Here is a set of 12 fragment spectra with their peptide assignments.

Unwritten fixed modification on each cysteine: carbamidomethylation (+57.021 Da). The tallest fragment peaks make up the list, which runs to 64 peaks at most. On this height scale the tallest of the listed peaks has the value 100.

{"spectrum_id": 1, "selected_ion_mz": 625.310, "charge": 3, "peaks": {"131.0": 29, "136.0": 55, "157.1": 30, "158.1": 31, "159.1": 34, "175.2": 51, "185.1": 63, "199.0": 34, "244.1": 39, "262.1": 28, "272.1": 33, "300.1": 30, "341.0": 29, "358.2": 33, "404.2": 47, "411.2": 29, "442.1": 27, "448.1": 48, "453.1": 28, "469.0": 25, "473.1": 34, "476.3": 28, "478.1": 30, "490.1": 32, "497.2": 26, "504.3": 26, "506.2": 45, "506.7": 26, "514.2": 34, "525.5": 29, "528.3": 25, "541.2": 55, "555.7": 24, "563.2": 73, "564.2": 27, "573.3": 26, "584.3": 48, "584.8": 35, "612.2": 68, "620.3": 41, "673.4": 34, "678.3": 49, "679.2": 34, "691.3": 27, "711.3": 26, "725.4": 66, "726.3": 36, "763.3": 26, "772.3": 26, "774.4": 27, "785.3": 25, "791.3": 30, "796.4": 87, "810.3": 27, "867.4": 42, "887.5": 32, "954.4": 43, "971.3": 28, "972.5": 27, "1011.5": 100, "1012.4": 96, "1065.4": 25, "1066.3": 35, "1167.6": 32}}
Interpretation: SAFSNEAGVGSAAIAHSAAR
Reliability: 0.99
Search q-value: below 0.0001
Assigned peaks: {"131.0": "a2", "157.1": "y1-H2O", "159.1": "b2", "175.2": "y1", "404.2": "y4", "478.1": "y10^2", "490.1": "b5-NH3", "497.2": "y11-H2O^2", "504.3": "b11^2", "506.2": "y11^2", "541.2": "y5", "555.7": "y12^2", "584.3": "y13^2", "612.2": "y6", "620.3": "y14^2", "725.4": "y7", "726.3": "y7 M+1", "785.3": "y17^2", "796.4": "y8", "867.4": "y9", "954.4": "y10", "1011.5": "y11", "1167.6": "y13"}

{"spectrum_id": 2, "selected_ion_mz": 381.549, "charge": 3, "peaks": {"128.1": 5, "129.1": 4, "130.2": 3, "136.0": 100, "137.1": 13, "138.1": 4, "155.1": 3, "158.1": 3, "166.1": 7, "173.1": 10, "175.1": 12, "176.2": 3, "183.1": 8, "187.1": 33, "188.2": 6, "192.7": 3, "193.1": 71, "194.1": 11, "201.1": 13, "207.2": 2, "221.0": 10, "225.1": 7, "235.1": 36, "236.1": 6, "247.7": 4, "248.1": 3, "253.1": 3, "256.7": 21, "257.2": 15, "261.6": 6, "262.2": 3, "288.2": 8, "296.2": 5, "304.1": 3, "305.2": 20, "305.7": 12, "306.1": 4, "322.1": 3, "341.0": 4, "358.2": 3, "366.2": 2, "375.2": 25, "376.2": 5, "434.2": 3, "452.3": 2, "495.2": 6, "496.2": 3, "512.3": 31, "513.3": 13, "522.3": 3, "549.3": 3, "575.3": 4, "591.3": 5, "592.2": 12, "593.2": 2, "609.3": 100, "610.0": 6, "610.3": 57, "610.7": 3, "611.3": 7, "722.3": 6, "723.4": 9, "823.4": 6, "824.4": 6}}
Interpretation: GYVTIPHSLR
Reliability: 0.99
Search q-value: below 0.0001
Assigned peaks: {"136.0": "immonium Y", "158.1": "y1-NH3", "175.1": "y1", "193.1": "a2", "221.0": "b2", "256.7": "y4^2", "288.2": "y2", "305.2": "y5^2", "358.2": "y3-NH3", "375.2": "y3", "376.2": "y3 M+1", "495.2": "y4-NH3", "512.3": "y4", "513.3": "y4 M+1", "591.3": "y5-H2O", "609.3": "y5", "722.3": "y6", "823.4": "y7"}

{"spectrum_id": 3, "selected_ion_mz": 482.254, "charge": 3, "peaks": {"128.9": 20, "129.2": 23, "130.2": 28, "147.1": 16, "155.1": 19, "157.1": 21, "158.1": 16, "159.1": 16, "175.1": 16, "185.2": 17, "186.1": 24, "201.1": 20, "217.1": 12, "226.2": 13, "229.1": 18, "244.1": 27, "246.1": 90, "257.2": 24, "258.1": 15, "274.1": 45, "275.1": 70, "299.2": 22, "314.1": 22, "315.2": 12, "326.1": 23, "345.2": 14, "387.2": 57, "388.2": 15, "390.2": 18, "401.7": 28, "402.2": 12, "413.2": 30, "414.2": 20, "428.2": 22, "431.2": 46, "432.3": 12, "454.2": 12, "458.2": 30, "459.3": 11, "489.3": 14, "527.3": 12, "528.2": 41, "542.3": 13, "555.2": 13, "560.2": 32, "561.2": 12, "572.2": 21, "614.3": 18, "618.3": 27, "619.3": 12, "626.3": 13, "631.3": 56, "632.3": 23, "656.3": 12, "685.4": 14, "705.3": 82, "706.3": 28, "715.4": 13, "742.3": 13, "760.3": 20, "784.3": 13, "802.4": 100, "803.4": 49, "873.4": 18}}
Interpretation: CLLANAPSEVDKK
Reliability: 0.99
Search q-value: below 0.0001
Assigned peaks: {"147.1": "y1", "246.1": "a2", "257.2": "y2-H2O", "274.1": "b2", "275.1": "y2", "387.2": "b3", "388.2": "b3 M+1", "390.2": "y3", "401.7": "y7^2", "458.2": "b4", "459.3": "b4 M+1", "489.3": "y4", "528.2": "b10^2", "555.2": "b5-NH3", "572.2": "b5", "618.3": "y5", "619.3": "y5 M+1", "705.3": "y6", "706.3": "y6 M+1", "802.4": "y7", "803.4": "y7 M+1", "873.4": "y8"}

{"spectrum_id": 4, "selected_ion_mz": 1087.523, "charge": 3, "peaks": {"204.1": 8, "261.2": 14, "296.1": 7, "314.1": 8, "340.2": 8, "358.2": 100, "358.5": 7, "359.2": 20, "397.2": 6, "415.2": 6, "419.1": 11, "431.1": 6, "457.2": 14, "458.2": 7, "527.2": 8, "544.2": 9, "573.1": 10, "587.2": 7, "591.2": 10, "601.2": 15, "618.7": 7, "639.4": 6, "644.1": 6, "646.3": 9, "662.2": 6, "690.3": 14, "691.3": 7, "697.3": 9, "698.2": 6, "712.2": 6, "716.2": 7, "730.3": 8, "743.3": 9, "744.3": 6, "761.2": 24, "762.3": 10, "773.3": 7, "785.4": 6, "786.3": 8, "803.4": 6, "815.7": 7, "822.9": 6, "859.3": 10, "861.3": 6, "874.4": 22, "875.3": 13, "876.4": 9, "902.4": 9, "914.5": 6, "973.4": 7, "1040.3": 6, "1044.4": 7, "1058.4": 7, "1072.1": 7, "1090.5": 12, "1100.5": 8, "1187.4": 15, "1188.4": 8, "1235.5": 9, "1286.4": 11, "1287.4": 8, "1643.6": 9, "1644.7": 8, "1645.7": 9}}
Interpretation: AAEM[Oxidation]GDVAIVDFVGIIPSETEGEEAQEVPGGK
Reliability: 0.99
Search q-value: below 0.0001
Assigned peaks: {"204.1": "y2", "261.2": "y3", "340.2": "y4-H2O", "358.2": "y4", "419.1": "b4", "457.2": "y5", "573.1": "b6-H2O", "591.2": "b6", "662.2": "a7", "690.3": "b7", "691.3": "b7 M+1", "697.3": "y7-NH3", "730.3": "y14^2", "743.3": "b8-H2O", "761.2": "b8", "762.3": "b8 M+1", "785.4": "y8", "822.9": "y16^2", "874.4": "b9", "875.3": "b9 M+1", "914.5": "y9", "973.4": "b10", "1072.1": "b21-H2O^2", "1100.5": "y11", "1235.5": "b12", "1286.4": "y25^2", "1643.6": "y16", "1644.7": "y16 M+1"}

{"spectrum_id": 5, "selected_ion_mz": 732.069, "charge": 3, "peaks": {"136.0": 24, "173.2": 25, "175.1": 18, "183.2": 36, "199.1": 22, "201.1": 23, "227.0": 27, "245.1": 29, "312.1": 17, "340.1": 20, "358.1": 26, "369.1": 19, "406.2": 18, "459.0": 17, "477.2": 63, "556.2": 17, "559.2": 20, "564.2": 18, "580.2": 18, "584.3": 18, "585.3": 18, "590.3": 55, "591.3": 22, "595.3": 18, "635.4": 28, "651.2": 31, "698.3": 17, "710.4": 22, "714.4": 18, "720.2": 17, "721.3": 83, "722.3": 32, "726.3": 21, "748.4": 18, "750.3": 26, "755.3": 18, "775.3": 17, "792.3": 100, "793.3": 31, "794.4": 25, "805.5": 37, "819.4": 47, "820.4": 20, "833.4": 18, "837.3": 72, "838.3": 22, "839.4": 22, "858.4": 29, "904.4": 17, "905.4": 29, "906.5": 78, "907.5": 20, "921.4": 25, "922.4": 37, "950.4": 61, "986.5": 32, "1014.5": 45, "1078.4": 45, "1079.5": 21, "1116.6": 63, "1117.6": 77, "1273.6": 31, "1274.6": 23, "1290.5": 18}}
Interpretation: FREM[Oxidation]AVSLQPLTGLLDFIK
Reliability: 0.99
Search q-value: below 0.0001
Assigned peaks: {"559.2": "y10^2", "580.2": "b4", "635.4": "y5", "651.2": "b5", "726.3": "parent-H2O^3", "748.4": "y6", "750.3": "b6", "805.5": "y7", "837.3": "b7", "838.3": "b7 M+1", "906.5": "y8", "907.5": "y8 M+1", "950.4": "b8", "1078.4": "b9", "1079.5": "b9 M+1", "1116.6": "y10"}

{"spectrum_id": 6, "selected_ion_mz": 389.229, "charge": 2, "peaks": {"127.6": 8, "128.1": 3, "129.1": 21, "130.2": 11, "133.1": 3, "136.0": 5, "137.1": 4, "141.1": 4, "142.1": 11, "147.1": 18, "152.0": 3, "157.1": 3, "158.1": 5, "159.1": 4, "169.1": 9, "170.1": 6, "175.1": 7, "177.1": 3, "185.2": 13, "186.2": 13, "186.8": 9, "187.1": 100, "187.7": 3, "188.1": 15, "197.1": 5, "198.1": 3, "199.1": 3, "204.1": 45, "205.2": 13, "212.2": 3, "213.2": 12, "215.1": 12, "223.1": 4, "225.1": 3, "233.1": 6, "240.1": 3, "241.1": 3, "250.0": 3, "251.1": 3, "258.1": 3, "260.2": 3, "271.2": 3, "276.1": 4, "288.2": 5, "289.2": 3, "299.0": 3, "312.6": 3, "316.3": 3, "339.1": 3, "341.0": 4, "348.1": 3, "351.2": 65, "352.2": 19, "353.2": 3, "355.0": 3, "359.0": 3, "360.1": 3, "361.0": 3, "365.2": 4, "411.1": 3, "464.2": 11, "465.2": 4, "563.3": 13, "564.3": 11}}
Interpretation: DVVIFGK
Reliability: 0.98
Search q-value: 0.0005
Assigned peaks: {"129.1": "y1-H2O", "147.1": "y1", "187.1": "a2", "197.1": "b2-H2O", "204.1": "y2", "215.1": "b2", "351.2": "y3", "352.2": "y3 M+1", "464.2": "y4", "465.2": "y4 M+1", "563.3": "y5"}

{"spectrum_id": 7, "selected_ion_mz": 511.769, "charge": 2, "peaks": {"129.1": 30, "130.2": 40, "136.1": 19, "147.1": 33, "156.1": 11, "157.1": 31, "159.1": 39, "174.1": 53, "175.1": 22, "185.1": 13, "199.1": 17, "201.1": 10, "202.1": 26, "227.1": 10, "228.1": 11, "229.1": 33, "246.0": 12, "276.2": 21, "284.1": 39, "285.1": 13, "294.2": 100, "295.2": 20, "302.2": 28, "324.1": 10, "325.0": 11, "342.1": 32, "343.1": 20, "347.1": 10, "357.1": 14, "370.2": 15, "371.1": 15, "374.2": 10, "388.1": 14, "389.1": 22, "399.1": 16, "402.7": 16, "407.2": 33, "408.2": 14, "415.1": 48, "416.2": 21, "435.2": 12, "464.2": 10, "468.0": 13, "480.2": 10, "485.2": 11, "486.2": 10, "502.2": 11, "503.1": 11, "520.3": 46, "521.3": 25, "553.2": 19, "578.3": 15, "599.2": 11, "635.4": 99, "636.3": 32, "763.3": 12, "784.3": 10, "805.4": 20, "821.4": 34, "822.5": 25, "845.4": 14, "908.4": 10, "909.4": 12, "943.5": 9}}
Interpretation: NSWDLIFK
Reliability: 0.99
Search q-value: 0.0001
Assigned peaks: {"129.1": "y1-H2O", "147.1": "y1", "159.1": "immonium W", "174.1": "a2", "185.1": "b2-NH3", "202.1": "b2", "276.2": "y2-H2O", "294.2": "y2", "370.2": "b3-H2O", "388.1": "b3", "407.2": "y3", "485.2": "b4-H2O", "520.3": "y4", "599.2": "b5-NH3", "635.4": "y5", "636.3": "y5 M+1", "821.4": "y6", "908.4": "y7"}

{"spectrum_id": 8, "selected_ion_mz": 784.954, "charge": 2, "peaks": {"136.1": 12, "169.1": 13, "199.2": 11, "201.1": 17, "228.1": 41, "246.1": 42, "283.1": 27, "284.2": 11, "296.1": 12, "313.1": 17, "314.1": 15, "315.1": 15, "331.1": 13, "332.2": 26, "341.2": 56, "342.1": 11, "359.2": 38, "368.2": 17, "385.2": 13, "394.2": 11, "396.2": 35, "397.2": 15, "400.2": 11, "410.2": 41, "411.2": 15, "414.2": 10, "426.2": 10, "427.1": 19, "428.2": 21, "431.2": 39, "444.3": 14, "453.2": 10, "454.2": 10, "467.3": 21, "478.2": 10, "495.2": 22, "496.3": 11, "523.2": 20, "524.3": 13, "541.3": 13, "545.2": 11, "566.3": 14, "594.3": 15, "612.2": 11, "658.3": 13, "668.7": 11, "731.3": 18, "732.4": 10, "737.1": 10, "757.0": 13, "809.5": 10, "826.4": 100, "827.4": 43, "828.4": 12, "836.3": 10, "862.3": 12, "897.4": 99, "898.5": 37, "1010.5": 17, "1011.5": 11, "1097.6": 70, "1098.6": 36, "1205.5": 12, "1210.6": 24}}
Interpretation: SGTLISIAPANIVGQK
Reliability: 0.99
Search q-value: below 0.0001
Assigned peaks: {"228.1": "b3-H2O", "246.1": "b3", "331.1": "a4", "332.2": "y3", "341.2": "b4-H2O", "359.2": "b4", "414.2": "y4-NH3 or y8^2", "431.2": "y4", "444.3": "a5", "541.3": "b6-H2O", "658.3": "y6", "826.4": "y8", "827.4": "y8 M+1", "897.4": "y9", "898.5": "y9 M+1", "1010.5": "y10", "1011.5": "y10 M+1", "1097.6": "y11", "1098.6": "y11 M+1", "1210.6": "y12"}

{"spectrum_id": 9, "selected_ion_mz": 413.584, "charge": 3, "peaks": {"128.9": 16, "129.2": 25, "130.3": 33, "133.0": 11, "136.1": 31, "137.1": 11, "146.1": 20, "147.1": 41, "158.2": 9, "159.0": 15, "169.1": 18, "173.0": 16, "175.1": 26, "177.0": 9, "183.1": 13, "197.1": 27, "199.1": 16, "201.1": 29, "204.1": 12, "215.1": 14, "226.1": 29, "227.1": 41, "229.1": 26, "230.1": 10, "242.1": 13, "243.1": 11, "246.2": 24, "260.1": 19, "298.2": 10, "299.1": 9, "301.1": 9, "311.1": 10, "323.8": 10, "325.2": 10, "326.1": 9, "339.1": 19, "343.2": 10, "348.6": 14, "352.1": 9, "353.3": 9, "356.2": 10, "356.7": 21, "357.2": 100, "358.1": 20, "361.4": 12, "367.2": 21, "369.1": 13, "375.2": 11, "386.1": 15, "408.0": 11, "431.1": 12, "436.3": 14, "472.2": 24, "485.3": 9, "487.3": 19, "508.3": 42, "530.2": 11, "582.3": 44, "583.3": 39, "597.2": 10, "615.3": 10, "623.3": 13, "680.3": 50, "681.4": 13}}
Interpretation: ELVESVPKPLK
Reliability: 0.99
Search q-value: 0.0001
Assigned peaks: {"147.1": "y1", "215.1": "a2", "260.1": "y2", "357.2": "y3", "358.1": "y3 M+1", "485.3": "y4", "582.3": "y5"}

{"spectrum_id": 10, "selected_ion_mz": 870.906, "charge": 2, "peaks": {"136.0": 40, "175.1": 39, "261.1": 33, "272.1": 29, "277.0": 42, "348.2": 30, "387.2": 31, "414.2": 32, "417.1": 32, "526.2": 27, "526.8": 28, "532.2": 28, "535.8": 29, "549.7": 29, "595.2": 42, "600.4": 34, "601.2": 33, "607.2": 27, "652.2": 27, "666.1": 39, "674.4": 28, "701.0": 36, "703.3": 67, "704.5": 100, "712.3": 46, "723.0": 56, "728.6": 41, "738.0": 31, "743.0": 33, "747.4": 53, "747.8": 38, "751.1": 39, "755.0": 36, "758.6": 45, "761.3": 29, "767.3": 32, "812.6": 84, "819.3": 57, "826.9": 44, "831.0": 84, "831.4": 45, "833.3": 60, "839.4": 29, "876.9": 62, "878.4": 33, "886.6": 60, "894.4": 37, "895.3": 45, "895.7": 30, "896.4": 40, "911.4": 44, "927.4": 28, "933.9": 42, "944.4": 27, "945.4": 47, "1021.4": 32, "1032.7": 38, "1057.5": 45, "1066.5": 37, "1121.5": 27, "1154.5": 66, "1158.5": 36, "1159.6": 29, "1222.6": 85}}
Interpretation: FENQTLLQAVM[Oxidation]CDR
Reliability: 0.90
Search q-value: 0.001
Assigned peaks: {"175.1": "y1", "272.1": "y2-H2O", "277.0": "b2", "767.3": "y6", "895.3": "y7", "1121.5": "y9", "1222.6": "y10"}

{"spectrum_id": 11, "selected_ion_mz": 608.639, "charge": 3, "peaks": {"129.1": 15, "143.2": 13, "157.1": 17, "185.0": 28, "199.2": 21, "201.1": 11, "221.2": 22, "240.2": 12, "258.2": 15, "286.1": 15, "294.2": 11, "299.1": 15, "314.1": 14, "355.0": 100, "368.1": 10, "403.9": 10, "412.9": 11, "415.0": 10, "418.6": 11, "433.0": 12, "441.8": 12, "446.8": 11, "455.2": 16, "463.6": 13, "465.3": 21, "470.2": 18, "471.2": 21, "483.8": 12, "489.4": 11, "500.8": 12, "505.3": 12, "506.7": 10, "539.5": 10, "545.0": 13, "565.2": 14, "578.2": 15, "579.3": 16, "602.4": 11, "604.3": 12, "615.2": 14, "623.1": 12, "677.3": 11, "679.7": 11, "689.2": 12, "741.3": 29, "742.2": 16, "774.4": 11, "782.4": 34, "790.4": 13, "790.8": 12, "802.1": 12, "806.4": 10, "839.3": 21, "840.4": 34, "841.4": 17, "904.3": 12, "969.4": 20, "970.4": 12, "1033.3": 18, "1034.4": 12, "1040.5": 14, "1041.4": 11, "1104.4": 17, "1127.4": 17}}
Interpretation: LLQESQSQKETEEFK
Reliability: 0.90
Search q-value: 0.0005
Assigned peaks: {"129.1": "y1-H2O", "199.2": "a2", "294.2": "y2", "355.0": "b3", "782.4": "y6", "839.3": "b14^2"}

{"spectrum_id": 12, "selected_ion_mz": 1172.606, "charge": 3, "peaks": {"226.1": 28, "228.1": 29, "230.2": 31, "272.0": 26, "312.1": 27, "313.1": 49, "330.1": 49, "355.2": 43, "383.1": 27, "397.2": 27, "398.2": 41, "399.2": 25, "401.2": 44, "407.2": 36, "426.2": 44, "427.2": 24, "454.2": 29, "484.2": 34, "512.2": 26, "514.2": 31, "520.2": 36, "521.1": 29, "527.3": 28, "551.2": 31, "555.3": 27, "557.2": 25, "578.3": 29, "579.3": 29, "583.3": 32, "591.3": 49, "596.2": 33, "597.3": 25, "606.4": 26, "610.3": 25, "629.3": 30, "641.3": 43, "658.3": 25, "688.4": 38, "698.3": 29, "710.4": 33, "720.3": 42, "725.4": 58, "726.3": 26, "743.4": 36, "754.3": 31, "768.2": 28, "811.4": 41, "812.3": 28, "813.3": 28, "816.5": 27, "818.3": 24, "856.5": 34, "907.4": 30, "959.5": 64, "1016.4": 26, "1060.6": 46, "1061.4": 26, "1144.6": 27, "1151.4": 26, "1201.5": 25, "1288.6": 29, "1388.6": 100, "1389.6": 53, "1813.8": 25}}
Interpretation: LDTLATQLSTTETITIPTNITNPQEVEALMEK
Reliability: 0.90
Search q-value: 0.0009
Assigned peaks: {"312.1": "b3-H2O", "330.1": "b3", "407.2": "y3", "514.2": "b5", "520.2": "y4", "591.3": "y5", "720.3": "y6", "743.4": "b7", "856.5": "b8", "907.4": "y16^2", "1388.6": "y12", "1389.6": "y12 M+1", "1813.8": "y16"}

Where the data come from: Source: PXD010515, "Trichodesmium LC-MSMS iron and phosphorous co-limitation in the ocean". The origin of the sample is Trichodesmium erythraeum IMS101. The sample: strain: IMS101. Enzymatic digestion was performed using trypsin. Mass spectrometer used: Orbitrap Fusion. Low-resolution MS/MS; allow 0.5 m/z on fragment masses.